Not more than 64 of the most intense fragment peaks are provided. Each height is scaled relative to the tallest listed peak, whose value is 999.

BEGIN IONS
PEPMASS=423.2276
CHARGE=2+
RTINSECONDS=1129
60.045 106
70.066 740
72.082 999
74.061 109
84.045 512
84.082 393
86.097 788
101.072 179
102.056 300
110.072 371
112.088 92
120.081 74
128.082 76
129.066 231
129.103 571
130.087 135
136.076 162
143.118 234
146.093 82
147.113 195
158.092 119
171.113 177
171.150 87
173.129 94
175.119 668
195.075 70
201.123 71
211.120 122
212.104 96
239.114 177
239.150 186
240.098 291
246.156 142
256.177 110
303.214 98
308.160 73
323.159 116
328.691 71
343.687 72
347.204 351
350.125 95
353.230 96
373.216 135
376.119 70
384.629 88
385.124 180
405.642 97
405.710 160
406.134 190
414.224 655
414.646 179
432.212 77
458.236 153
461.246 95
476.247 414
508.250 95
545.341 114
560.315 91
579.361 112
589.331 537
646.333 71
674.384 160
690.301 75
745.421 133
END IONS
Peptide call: QQLETAR (confidence 99%)
Mods: none; Molecular formula: C34H60N12O13; Monoisotopic mass: 844.4403 Da; Protein match: E3 ubiquitin-protein ligase KCMF1 (Kcmf1, Q80UY2); Residues: 246-252; Order not fixed by the main ion series: none
Ions assigned:
m/z 74.061: imm T
m/z 84.045: imm E-H2O
m/z 86.097: imm L/I
m/z 101.072: a1
m/z 102.056: imm E
m/z 112.088: imm R-NH3
m/z 158.092: y1-NH3
m/z 175.119: y1
m/z 239.114: b2-H2O
m/z 240.098: b2-NH3
m/z 246.156: y2
m/z 347.204: y3
m/z 414.224: precursor-H2O(2+)
m/z 458.236: y4-H2O
m/z 476.247: y4
m/z 589.331: y5

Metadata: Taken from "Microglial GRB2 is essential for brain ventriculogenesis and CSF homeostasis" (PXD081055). Taxonomy: Mus musculus. Conditions of this sample: material: whole brain; genotype: wild type (Grb2 fl/fl control). The protease used was trypsin. Peptides were fragmented with HCD and the spectra were recorded on Q Exactive Plus.